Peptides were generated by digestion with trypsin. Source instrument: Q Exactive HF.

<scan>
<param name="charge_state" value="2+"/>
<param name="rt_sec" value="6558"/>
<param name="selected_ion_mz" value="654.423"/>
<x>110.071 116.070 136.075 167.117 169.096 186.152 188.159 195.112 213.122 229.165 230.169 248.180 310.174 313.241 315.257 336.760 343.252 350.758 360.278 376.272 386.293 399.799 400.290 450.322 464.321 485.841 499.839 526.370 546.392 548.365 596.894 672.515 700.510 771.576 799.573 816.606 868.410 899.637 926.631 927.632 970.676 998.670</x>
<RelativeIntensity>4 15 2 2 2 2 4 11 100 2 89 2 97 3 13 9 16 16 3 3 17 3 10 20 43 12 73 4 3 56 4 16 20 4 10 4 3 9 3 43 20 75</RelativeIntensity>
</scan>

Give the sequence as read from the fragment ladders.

The precursor appears at m/z 654.423 with charge 2+; its neutral mass is 1306.831 Da.

In the y series, reading runs from the C-terminus and begins at water plus a proton (19.018):
y1 116.070: +97.052 = P
y2 213.122: +97.052 = P
y3 310.174: +97.052 = P
Final y -> MH+: 997.66 = an unresolved gap

b ions: N-terminus first, starting mass one proton (1.007):
b1 343.252: +342.245 = L/I with the terminal +229.16
b2 700.510: +357.258 = K(+229.16)
b3 799.573: +99.063 = V
b4 927.632: +128.059 = Q
b5 998.670: +71.038 = A
Mass difference, last b ion to MH+ minus H2O: 291.16 = an unresolved gap

With a calculated mass of 1306.838 Da, [TMT6plex]-LK[TMT6plex]VQAPPP is the matched peptide. Caveat: nothing in these steps tells L from I.

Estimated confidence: near certain
Matched peaks:
mz,ion
116.07,y1 +P
213.12,y2 +P
310.17,y3 +P
343.25,b1 +[TMT6plex]-L
700.51,b2 +K[TMT6plex]
799.57,b3 +V
927.63,b4 +Q
464.32,b4++
998.67,b5 +A
499.84,b5++
548.37,b6++ +P
596.89,b7++ +P
195.11,y2-H2O
315.26,a1
672.52,a2
771.58,a3
899.64,a4
970.68,a5
169.10,internal-AP
230.17,tag ion